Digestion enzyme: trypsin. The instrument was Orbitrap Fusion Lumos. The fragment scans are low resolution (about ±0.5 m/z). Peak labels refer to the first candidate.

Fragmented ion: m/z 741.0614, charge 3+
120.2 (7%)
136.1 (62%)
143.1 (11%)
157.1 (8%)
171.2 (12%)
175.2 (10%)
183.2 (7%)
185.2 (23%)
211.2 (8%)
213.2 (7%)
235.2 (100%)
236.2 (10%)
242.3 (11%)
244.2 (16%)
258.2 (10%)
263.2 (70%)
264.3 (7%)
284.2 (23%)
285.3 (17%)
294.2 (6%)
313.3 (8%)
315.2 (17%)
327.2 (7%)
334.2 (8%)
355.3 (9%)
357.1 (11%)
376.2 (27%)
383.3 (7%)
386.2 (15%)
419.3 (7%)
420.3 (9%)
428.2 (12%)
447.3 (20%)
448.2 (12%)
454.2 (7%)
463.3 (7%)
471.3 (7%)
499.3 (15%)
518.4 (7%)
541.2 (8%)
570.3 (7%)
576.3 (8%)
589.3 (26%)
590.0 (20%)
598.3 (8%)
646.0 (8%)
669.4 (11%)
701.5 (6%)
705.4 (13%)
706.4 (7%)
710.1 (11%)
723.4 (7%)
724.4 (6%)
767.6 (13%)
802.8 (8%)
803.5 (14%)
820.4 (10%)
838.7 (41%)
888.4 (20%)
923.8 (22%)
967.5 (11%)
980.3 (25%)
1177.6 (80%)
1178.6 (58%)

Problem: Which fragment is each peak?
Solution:
y1: 175.2
y3: 463.3
y4: 576.3
y5: 705.4
y6: 820.4
y7: 967.5
y9: 1177.6
y9^2: 589.3
y10^2: 646.0
y11^2: 710.1
y12^2: 767.6
y13^2: 802.8
y14^2: 838.7
y15^2: 888.4
y16^2: 923.8
y17^2: 980.3
b2: 263.2
b3: 376.2
b4: 447.3
b8: 803.5
y1-H2O: 157.1
a2: 235.2
a4: 419.3
a5: 518.4
imm(F): 120.2
imm(Y): 136.1
y5 isotope: 706.4
y9 isotope: 1178.6

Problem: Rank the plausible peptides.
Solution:
#1 YVLAVAADQLPLFDELC[+57.0215]KR	confident

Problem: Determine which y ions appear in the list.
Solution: y1, y3, y4, y5, y6, y7, y9, y10, y11, y12, y13, y14, y15, y16 and y17.

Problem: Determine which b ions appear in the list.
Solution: b2, b3, b4 and b8.

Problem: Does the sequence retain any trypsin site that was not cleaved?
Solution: The number of missed sites is 1: after K18.